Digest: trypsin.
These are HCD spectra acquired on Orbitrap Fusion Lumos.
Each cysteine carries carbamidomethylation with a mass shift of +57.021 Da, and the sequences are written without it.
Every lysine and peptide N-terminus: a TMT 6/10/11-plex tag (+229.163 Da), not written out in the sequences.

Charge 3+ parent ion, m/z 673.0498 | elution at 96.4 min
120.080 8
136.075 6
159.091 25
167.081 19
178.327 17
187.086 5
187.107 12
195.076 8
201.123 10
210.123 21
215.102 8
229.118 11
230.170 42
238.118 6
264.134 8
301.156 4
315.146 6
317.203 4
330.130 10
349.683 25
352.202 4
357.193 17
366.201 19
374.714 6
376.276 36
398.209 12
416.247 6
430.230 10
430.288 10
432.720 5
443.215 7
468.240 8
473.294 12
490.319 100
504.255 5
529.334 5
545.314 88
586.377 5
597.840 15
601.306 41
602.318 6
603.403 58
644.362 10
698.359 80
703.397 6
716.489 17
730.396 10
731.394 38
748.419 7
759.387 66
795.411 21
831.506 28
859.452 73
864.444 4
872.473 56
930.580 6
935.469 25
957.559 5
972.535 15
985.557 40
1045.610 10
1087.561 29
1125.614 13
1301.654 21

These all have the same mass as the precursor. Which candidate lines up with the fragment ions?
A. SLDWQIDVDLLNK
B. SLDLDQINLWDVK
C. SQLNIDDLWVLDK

Option A, SLDWQIDVDLLNK. The b and y ions that match come to 14 for A, 4 for B and 3 for C.

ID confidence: very high
Peak identities:
y1 376.276
y2 490.319
y3 603.403
y4 716.489
y6 930.580
y7 1045.610
b1 317.203
b2 430.288
b3 545.314
b4 731.394
b5 859.452
b6 972.535
b7 1087.561
b9 1301.654
y2-NH3 473.294
y3-NH3 586.377
a4 703.397
int(DV-CO) 187.107
int(LD-CO) 201.123
int(DV) 215.102
int(LD) 229.118
int(WQ) 315.146
int(DVD) 330.130
int(IDVD) 443.215
immonium W 159.091
tag ion 230.170